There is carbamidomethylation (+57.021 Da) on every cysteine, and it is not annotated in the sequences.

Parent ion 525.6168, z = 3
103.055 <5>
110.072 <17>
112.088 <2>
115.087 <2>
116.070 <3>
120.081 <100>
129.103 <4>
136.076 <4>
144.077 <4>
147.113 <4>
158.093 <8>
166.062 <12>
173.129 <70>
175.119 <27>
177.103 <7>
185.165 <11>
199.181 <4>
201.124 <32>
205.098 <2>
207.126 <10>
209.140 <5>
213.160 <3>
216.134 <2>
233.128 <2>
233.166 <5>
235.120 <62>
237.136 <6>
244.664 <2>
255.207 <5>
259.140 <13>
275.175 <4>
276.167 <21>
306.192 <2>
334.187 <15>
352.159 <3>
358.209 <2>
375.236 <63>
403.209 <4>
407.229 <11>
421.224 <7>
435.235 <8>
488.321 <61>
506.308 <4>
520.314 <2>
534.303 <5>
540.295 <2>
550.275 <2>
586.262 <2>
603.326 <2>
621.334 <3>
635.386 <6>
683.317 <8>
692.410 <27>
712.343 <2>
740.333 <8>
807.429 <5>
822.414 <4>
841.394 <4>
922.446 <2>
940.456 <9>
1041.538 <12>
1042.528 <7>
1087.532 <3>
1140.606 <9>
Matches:
- SLPHVSFDGFLVTR	99%
Mass error: +2.1 ppm
Cleavages seen: 11 of 13
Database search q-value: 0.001
From protein: Flagellar filament outer layer protein (flaA, S6A3W7)
Protein positions: 250-263
Observed mass: 1573.829 Da
Order not fixed by the main ion series: S1-L2, P3-H4
Assignments:
  175.119 y1
  276.167 y2
  375.236 y3
  488.321 y4
  244.664 y4++
  635.386 y5
  692.410 y6
  807.429 y7
  1041.538 y9
  1140.606 y10
  201.124 b2
  435.235 b4
  534.303 b5
  621.334 b6
  940.456 b9
  1087.532 b10
  158.093 y1-NH3
  259.140 y2-NH3
  358.209 y3-NH3
  603.326 b6-H2O
  922.446 b9-H2O
  173.129 a2
  506.308 a5
  177.103 internal-GF-CO
  185.165 internal-LV-CO
  205.098 internal-GF
  207.126 internal-PH-CO
  209.140 internal-HV-CO
  213.160 internal-LV
  235.120 internal-PH
  237.136 internal-HV
  334.187 internal-PHV
  683.317 internal-PHVSFD
  110.072 H immonium
  112.088 R-NH3 immonium
  120.081 F immonium

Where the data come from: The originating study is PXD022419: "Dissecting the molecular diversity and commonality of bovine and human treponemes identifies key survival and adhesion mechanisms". Recorded for this sample: organism: Treponema pedis; material: cell pellet. The digest was prepared with trypsin. What were the spectra measured on? Q Exactive.